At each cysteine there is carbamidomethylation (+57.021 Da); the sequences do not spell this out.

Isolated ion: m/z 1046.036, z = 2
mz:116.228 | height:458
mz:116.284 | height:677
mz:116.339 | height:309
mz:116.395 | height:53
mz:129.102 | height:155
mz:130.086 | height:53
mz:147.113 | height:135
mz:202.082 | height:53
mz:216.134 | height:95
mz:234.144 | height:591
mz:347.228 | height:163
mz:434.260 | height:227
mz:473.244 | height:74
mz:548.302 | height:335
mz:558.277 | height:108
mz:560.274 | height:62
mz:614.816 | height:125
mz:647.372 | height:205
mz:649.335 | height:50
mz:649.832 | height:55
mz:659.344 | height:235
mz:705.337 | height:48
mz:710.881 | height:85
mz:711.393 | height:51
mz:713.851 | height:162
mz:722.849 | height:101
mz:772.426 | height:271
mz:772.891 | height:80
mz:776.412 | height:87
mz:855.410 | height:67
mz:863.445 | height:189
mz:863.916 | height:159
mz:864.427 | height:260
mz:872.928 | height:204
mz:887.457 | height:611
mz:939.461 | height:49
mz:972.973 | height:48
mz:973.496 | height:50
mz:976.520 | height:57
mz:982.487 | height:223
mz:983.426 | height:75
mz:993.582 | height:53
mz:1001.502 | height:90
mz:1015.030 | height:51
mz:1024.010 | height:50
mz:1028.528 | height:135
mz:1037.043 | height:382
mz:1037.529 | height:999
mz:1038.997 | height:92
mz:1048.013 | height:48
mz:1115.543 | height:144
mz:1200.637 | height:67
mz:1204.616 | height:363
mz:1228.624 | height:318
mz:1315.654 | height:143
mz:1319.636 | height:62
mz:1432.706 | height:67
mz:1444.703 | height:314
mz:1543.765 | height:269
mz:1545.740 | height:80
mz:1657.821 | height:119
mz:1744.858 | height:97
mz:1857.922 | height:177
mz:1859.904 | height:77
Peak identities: y1 (147.113), y2 (234.144), y3 (347.228), y4 (434.260), y5 (548.302), y6 (647.372), y7 (776.412), y8 (863.445), y9 (976.520), y11 (1204.616), y12 (1319.636), y13 (1432.706), b4 (473.244), b5 (560.274), b6 (659.344), b7 (772.426), b8 (887.457), b9 (1001.502), b10 (1115.543), b10²⁺ (558.277), b11 (1228.624), b11²⁺ (614.816), b12 (1315.654), b13 (1444.703), b13²⁺ (722.849), b14 (1543.765), b15 (1657.821), b16 (1744.858), b16²⁺ (872.928), b17 (1857.922), b18²⁺ (972.973), y1-H2O (129.102), y1-NH3 (130.086), y2-H2O (216.134), b12-H2O²⁺ (649.335), b13-H2O²⁺ (713.851), b16-H2O²⁺ (863.916), a11 (1200.637), precursor-H2O²⁺ (1037.043), precursor-NH3²⁺ (1037.529), internal NS (202.082), b12-H2O²⁺+i (649.832)
Putative peptide: RSTQSVLDNNLSEVNSISK
How sure: 99%
Alternative assignments: none in contention
PTMs: none; Share of listed intensity explained: 73%; Cleavages seen: 15 of 18; Order taken from the database: R1-Q4

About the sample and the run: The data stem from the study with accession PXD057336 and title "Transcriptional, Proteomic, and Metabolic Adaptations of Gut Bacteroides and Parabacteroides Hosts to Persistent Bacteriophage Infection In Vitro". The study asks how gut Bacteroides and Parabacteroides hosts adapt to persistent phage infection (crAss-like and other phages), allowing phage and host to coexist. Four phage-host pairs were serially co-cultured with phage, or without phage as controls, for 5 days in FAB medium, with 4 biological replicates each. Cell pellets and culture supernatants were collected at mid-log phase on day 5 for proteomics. The peptides result from digestion with trypsin. Fragmentation by HCD; spectra measured on Orbitrap Exploris 480.